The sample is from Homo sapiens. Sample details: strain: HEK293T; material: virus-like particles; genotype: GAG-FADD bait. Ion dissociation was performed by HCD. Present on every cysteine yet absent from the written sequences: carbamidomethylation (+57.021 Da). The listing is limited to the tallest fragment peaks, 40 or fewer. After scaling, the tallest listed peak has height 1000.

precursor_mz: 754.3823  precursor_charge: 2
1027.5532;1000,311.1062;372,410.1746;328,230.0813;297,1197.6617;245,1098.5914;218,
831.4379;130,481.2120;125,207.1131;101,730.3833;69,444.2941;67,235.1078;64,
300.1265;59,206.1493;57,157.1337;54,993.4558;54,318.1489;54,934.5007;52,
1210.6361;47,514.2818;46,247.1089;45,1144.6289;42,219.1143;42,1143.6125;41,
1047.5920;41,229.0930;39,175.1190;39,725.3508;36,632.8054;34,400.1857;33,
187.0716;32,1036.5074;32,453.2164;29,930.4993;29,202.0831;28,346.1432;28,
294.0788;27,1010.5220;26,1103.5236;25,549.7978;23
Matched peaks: y1 = 175.1190 | b2-CH4SO = 247.1089 | b2 = 311.1062 | int M[Oxidation]VA = 318.1489 | b3 = 410.1746 | y4 = 444.2941 | a4 = 453.2164 | b4 = 481.2120 | y10 2+ = 514.2818 | y11 2+ = 549.7978 | y7 = 730.3833 | y8 = 831.4379 | y9 = 930.4993 | y10-NH3 = 1010.5220 | y10 = 1027.5532 | y11 = 1098.5914 | y12 = 1197.6617
Proposed peptide: YM[Oxidation]VAPVTGNDVGIR
ID confidence: 0.99
Close rivals: n/a
PTMs: oxidation on M2 | Precursor error: -0.0 ppm | Explained intensity: 69% | Backbone bonds with an ion: 8 of 13 | Order not fixed by the main ion series: Y1-M2, G8-D10, V11-I13